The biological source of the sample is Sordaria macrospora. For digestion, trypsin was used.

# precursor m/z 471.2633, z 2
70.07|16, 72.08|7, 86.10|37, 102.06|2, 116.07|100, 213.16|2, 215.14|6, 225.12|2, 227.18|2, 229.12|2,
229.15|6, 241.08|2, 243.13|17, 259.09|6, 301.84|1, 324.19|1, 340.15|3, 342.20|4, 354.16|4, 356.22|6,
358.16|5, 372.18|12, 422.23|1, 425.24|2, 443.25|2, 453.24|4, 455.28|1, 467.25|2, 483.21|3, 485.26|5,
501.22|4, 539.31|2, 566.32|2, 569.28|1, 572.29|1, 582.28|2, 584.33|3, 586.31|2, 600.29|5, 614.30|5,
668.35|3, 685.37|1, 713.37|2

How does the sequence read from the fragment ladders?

For the precursor at m/z 471.2633 in charge state 2+, the neutral mass is 940.512 Da.

Stepping through the y ions from the C-terminus, beginning from water plus a proton (19.018):
y1 116.07: +97.05 = P
y2 229.15: +113.08 = L/I
y 586.31: +357.16 = a gap, not read here
Last y ion to whole peptide (MH+): 355.21 = a gap, not read here

The b-ion series, read from the N-terminus, with a start of 1.007 (one proton):
b2 243.13: +242.12 = a gap that could be E + L/I, or K + N
b3 356.22: +113.09 = L/I
b4 485.26: +129.04 = E
b5 614.30: +129.04 = E
b6 713.37: +99.07 = V
Going from the last b ion to the whole peptide (MH+ minus water): 210.14 = a gap that could be L/I + P

That gives [gap 242.12]LEEVLP; these steps do not settle the rest. L = Leu or Ile.

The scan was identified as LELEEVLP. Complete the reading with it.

242.12 Da is LE, whose residues add up to 242.127.
Its calculated mass is 940.512 Da, and the precursor gives 940.512.

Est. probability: 99%
Peak annotations: 116.07 -> y1, 229.15 -> y2, 586.31 -> y5, 243.13 -> b2, 356.22 -> b3, 485.26 -> b4, 614.30 -> b5, 713.37 -> b6, 225.12 -> b2-H2O, 467.25 -> b4-H2O, 215.14 -> a2, 685.37 -> a6, 213.16 -> int(VL), 229.12 -> int(EV), 241.08 -> int(EE-H2O), 259.09 -> int(EE), 324.19 -> int(EVL-H2O), 340.15 -> int(EEV-H2O), 342.20 -> int(EVL), 354.16 -> int(ELE-H2O), 358.16 -> int(EEV), 372.18 -> int(ELE), 501.22 -> int(ELEE), 70.07 -> P immonium, 72.08 -> V immonium, 86.10 -> L/I immonium, 102.06 -> E immonium